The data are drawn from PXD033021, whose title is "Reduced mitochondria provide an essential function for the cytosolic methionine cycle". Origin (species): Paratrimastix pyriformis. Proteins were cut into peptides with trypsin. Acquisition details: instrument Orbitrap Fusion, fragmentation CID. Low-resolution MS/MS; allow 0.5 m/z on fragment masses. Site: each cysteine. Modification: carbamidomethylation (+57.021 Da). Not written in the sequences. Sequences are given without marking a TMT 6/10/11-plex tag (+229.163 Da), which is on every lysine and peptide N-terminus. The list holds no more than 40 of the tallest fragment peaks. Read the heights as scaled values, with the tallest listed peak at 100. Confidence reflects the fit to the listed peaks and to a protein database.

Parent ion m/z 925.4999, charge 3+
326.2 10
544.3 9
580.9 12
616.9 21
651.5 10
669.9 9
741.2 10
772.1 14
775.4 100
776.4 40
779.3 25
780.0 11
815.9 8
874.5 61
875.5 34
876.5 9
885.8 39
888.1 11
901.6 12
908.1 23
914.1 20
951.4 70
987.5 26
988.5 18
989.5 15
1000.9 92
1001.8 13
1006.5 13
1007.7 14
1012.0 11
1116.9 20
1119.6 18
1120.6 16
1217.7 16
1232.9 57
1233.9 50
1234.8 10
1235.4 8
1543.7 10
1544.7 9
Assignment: EQNYLEILPEVTEIVPVADFAR (probable)
PTMs: only the fixed ones
Calculated mass: 2773.4741 Da
Precursor mass error: +1.4 ppm
Share of listed intensity explained: 67%
Bond coverage: 7 of 21
Protein: HAD family phosphatase (PAPYR_1129, A0ABQ8UVP1)
Location: 85-106
Organism: Paratrimastix pyriformis
Residues the ladder does not order: E1-E6, P9-V11, T12-E13, P16-R22
Labelled peaks:
ion	m/z
b8^2+	616.9
y14^2+	772.1
y7	775.4
y7 iso1	776.4
b11^2+	779.3
y8	874.5
y8 iso1	875.5
b14^2+	951.4
y9	987.5
b15^2+	1000.9
b6	1006.5
b7	1119.6
b7 iso1	1120.6
y11	1217.7
b8	1232.9
b8 iso1	1233.9